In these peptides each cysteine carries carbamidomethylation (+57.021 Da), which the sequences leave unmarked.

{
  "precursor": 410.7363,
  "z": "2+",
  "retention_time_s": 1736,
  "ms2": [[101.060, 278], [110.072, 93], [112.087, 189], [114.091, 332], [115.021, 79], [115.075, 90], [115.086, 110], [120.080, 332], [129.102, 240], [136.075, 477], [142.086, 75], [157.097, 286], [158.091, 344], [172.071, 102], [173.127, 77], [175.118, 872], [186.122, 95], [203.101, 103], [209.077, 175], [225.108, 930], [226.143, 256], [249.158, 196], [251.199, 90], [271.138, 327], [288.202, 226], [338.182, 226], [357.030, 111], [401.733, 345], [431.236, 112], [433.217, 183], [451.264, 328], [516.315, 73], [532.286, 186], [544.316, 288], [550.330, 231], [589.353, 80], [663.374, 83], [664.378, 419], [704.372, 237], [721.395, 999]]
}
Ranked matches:
* VGNVLYR | 99%
Modifications: none
Theoretical neutral mass: 819.4603 Da
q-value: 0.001
Neutral mass: 819.458 Da
What each peak is: 112.087 is immonium R-NH3, 129.102 is a2, 136.075 is immonium Y, 157.097 is b2, 158.091 is y1-NH3, 172.071 is int GN, 175.118 is y1, 271.138 is b3, 338.182 is y2, 401.733 is precursor-H2O++, 451.264 is y3, 550.330 is y4, 664.378 is y5, 704.372 is y6-NH3, 721.395 is y6

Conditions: The proteins underwent trypsin digestion. Acquired on orbitrap with HCD.